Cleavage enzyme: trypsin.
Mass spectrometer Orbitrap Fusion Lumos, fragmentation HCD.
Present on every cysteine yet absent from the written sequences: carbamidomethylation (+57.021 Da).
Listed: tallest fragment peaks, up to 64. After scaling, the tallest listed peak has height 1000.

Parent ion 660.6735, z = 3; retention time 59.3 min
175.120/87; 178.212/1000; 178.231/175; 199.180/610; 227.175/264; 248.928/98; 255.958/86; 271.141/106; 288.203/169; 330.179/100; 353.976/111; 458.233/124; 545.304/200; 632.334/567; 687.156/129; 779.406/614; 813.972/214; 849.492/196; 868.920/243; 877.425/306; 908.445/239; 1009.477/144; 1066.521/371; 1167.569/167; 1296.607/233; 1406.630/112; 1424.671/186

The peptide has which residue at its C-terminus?
The residue is arginine (R).

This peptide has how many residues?
Length: 16 residues.

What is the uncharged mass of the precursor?
First m/z − 1.00728, then × 3: 1978.999 Da.

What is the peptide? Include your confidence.
LLSK(+114.04)QETGTEFSQELR, probability 99%

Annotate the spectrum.
175.120 y1+ | 288.203 y2+ | 545.304 y4+ | 632.334 y5+ | 779.406 y6+ | 908.445 y7+ | 1066.521 y9+ | 1167.569 y10+ | 1296.607 y11+ | 1424.671 y12+ | 877.425 y14++ | 227.175 b2+ | 868.920 y14-NH3++ | 199.180 a2+ | 330.179 internal SK(+114.04) | 458.233 internal SK(+114.04)Q

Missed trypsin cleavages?
No missed sites.

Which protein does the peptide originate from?
IQ calmodulin-binding motif-containing protein 1 (IQCB1, Q15051), residues 260 to 275.

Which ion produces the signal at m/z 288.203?
The signal at m/z 288.203 is annotated y2+: the last 2 residues (LR), charge 1+.

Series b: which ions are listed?
b2.